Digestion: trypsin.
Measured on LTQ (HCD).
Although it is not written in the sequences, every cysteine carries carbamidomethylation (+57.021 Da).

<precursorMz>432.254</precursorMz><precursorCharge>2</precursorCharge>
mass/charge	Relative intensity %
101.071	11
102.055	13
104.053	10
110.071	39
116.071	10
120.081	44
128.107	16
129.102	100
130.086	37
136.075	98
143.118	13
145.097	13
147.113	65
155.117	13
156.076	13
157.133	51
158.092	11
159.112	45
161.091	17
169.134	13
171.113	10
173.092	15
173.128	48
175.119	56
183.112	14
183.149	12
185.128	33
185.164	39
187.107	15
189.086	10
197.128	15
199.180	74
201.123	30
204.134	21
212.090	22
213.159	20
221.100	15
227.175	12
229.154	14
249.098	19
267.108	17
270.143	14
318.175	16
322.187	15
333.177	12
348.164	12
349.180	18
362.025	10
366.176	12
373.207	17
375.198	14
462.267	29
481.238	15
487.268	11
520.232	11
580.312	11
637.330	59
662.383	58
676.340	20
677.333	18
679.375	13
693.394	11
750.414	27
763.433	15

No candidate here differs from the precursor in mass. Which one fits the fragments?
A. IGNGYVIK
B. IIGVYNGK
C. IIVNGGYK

Choice B (IIGVYNGK). b and y ions that find a matching peak: 4 for A, 8 for B and 4 for C.

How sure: secure, 99%
Assignments: y1-H2O+ = 129.102, y1-NH3+ = 130.086, immonium Y = 136.075, y1+ = 147.113, y2-NH3+ = 187.107, a2+ = 199.180, y2+ = 204.134, b2+ = 227.175, y3+ = 318.175, y4+ = 481.238, y5+ = 580.312, y6+ = 637.330, y7+ = 750.414